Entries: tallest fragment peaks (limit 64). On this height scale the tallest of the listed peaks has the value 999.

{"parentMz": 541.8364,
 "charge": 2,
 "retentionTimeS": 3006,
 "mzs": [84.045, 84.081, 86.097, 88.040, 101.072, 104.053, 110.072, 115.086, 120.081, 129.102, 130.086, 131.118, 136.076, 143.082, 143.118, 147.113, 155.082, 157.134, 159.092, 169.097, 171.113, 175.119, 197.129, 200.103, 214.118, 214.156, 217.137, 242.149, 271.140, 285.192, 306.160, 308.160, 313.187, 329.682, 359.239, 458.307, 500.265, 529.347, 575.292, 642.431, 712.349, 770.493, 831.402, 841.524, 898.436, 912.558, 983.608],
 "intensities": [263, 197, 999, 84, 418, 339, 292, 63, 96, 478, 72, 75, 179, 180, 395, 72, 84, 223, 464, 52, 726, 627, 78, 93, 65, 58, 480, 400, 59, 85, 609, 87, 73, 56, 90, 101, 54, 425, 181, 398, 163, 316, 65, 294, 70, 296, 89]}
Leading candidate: VAAAQLAVLAR
How sure: confident, 99%
Elemental formula: C48H87N15O13
Calculated mass: 1081.6608 Da
Precursor error: -2.3 ppm
Share of listed intensity explained: 59%
Backbone bonds with an ion: 9 of 10
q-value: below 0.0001
Measured neutral mass: 1081.658 Da
Order not fixed by the main ion series: L9-A10
What each peak is: y1+ 175.119; y3+ 359.239; y4+ 458.307; y5+ 529.347; y6+ 642.431; y7+ 770.493; y8+ 841.524; y9+ 912.558; y10+ 983.608; b2+ 171.113; b3+ 242.149; b4+ 313.187; a2+ 143.118; a3+ 214.156; a4+ 285.192; int AA-CO 115.086; int AA 143.082; int AQ 200.103; int AAA 214.118; int AAQ 271.140; imm(Q-NH3) 84.045; imm(L/I) 86.097; imm(Q) 101.072

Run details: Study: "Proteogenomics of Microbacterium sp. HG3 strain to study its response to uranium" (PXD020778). Taxon: Microbacterium sp. The sample: strain: HG3. Proteolytic enzyme: trypsin. MS/MS acquired on Q Exactive HF.